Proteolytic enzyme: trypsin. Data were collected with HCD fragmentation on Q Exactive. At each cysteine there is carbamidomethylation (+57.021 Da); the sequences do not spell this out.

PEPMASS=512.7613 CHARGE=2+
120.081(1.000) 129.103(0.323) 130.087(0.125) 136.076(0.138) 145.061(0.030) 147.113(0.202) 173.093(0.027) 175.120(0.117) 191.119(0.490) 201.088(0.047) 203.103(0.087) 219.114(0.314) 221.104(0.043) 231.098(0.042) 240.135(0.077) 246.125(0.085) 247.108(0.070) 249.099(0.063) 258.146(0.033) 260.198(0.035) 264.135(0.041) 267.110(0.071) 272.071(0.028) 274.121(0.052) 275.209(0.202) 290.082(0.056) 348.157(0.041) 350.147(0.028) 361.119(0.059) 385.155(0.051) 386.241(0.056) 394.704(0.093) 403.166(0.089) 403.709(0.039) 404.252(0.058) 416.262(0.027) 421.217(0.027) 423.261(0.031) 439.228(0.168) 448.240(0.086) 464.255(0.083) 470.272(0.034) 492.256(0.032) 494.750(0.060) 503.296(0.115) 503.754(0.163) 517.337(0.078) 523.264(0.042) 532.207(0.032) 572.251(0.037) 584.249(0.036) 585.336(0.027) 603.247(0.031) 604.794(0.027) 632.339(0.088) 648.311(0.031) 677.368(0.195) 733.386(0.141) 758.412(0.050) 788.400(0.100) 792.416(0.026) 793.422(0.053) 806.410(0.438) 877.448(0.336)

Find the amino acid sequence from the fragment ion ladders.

The precursor ion at m/z 512.7613 carries charge 2+, so its neutral mass is 1023.508 Da.

y series | from C-terminus | start H2O + H+ (19.018):
y1 147.113: +128.095 = K
y2 275.209: +128.096 = K
y3 404.252: +129.043 = E
y4 517.337: +113.085 = L/I
y5 677.368: +160.031 = C(+57.02)
y6 806.410: +129.042 = E
y7 877.448: +71.038 = A
Intact peptide (MH+) less the final y ion: 147.07 = F

b fragments, read from the N-terminus, starting with one proton (1.007):
b2 219.114: +218.107 = possibly A + F
b3 348.157: +129.043 = E

The sequence assigned to this spectrum is FAECLEKK, and its computed mass is 1023.506 Da. These steps cannot tell L from I.

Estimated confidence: very high, 99%
Assigned peaks: 147.11 y1; 275.21 y2; 404.25 y3; 517.34 y4; 677.37 y5; 806.41 y6; 403.71 y6^2; 877.45 y7; 439.23 y7^2; 219.11 b2; 348.16 b3; 129.10 y1-18; 130.09 y1-17; 386.24 y3-18; 788.40 y6-18; 394.70 y6-18^2; 191.12 a2; 503.75 prec-18^2; 173.09 internal AE-28; 201.09 internal AE; 240.14 internal EK-18; 258.15 internal EK; 272.07 internal EC-18; 274.12 internal CL; 290.08 internal EC; 361.12 internal AEC; 385.16 internal ECL-18; 403.17 internal ECL; 532.21 internal ECLE; 120.08 imm. F